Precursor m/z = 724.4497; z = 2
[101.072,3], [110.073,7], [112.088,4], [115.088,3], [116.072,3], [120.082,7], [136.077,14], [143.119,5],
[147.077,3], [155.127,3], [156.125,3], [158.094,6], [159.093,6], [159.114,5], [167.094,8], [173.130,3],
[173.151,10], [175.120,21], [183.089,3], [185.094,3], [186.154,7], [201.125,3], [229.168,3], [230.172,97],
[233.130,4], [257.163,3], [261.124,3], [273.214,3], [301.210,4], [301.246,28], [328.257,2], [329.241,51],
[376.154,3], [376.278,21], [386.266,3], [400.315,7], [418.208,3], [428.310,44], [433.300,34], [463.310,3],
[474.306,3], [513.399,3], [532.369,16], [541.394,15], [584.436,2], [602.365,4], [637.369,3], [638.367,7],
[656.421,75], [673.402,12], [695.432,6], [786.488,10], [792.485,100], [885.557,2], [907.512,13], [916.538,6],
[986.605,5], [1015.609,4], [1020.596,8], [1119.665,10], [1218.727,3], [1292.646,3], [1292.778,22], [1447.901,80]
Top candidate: [+229.1629]-VVIDPYVGK[+229.1629]
Conf.: high
Alternative assignments: -
PTMs: a TMT 6/10/11-plex tag on the N-terminus and a TMT 6/10/11-plex tag on K9
Formula: C63[13C]8H116N12[15N]2O17
Explained intensity: 75%
Bonds covered: 8 of 8
Protein match: Elongation factor G (H16_B1911, Q0JZY1)
Assigned peaks:
792.485 → y5
230.172 → intact tag
1447.901 → precursor
656.421 → b4
329.241 → b1
428.310 → b2
433.300 → y2
301.246 → a1
376.278 → y1
532.369 → y3
541.394 → b3
136.077 → imm Y
907.512 → y6
1119.665 → y8
1020.596 → y7
400.315 → a2
695.432 → y4
916.538 → b6
1015.609 → b7
233.130 → internal PY-CO
261.124 → internal PY
376.154 → internal DPY
513.399 → a3

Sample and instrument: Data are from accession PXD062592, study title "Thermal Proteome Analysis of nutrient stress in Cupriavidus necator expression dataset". Sample from Cupriavidus necator H16. Sample conditions: strain: H16; material: cells. Enzymatic digestion was performed using trypsin. Acquisition was done on Q Exactive. Fragment m/z values are singly charged equivalents where a charge could be assigned, and as recorded otherwise.